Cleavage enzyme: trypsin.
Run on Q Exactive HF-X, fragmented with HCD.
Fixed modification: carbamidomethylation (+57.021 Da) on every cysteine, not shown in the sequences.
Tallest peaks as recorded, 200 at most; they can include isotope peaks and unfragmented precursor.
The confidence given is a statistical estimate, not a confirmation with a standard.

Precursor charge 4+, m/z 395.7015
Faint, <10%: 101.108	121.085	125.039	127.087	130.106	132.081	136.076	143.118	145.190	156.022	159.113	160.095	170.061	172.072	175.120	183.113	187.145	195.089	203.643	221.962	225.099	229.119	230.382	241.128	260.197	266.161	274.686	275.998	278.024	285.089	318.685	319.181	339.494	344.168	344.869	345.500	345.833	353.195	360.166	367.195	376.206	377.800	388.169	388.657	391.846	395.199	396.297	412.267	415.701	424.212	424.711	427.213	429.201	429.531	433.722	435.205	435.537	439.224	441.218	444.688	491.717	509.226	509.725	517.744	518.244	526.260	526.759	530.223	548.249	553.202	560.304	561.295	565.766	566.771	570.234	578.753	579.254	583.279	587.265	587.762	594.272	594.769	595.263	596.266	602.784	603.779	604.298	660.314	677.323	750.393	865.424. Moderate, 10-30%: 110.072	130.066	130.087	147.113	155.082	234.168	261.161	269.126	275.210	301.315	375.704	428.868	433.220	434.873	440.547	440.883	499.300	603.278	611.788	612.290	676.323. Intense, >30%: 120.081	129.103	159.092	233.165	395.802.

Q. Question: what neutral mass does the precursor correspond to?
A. First m/z − 1.00728, then × 4: 1578.777 Da.

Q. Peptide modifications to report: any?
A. No, none.

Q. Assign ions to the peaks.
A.
147.113,y1 +K
275.210,y2 +K
412.267,y3 +H
499.300,y4 +S
318.685,y5^2+ +H
750.393,y6 +N
375.704,y6^2+
865.424,y7 +D
433.220,y7^2+
526.260,y8^2+ +W
583.279,y9^2+ +N
611.788,y10^2+ +G
660.314,y11^2+ +P
440.547,y11^3+
261.161,b2 +IF
129.103,y1-18
130.087,y1-17
367.195,y6-17^2+
424.212,y7-18^2+
517.744,y8-17^2+
602.784,y10-18^2+
603.278,y10-17^2+
233.165,a2
127.087,int PG-28
155.082,int PG
172.072,int GN
225.099,int HS
266.161,int HK
269.126,int PGN
353.195,int SHK
570.234,int PGNWD
101.108,imm(K)
110.072,imm(H)
120.081,imm(F)
159.092,imm(W)
121.085,imm(F) isotope
130.106,y1-18 isotope
160.095,imm(W) isotope
234.168,a2 isotope
376.206,y6^2+ isotope
424.711,y7-18^2+ isotope
433.722,y7^2+ isotope
440.883,y11^3+ isotope
441.218,y11^3+ 2nd isotope
518.244,y8-17^2+ isotope
526.759,y8^2+ isotope
603.779,y10-17^2+ isotope
612.290,y10^2+ isotope

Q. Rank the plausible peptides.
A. IFPGNWDNHSHKK
Posterior probability: 99%
Alternative assignments: none

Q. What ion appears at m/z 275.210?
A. That's y2 at m/z 275.210, in other words the last 2 residues (KK), charge 1+.

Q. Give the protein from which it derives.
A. Lactadherin (MFGE8, Q08431), residues 343 to 355.

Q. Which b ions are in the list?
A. b2.

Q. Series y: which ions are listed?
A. y1, y2, y3, y4, y5, y6, y7, y8, y9, y10 and y11.